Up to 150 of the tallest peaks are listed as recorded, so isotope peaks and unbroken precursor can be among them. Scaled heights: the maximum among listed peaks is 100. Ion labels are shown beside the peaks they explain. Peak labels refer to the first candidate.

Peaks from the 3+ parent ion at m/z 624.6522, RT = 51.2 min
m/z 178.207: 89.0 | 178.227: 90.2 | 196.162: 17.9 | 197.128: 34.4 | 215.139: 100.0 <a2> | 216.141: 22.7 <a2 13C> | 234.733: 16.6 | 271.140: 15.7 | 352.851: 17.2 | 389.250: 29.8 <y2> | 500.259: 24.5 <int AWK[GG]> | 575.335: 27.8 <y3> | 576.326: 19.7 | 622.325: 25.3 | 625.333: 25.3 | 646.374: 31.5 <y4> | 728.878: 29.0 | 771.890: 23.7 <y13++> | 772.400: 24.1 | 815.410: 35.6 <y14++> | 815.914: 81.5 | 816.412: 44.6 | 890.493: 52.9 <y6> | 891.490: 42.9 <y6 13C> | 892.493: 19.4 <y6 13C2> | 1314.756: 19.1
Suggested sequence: EISSAAAHSQPFAWK[GG]K (90%)
Modified residues: a diglycine remnant of ubiquitin on K15 | Mass error: +1.2 ppm | Explained intensity: 43% | Cleavages seen: 6 of 15 | Taxon: Homo sapiens | Precursor neutral mass: 1870.935 Da | Stretches of unproven order: E1-I2, S4-Q10, P11-F12, K15-K16

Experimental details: The biological material was derived from Homo sapiens. Peptides were produced with trypsin as the protease. MS instrument: Orbitrap Fusion Lumos | fragmentation: HCD.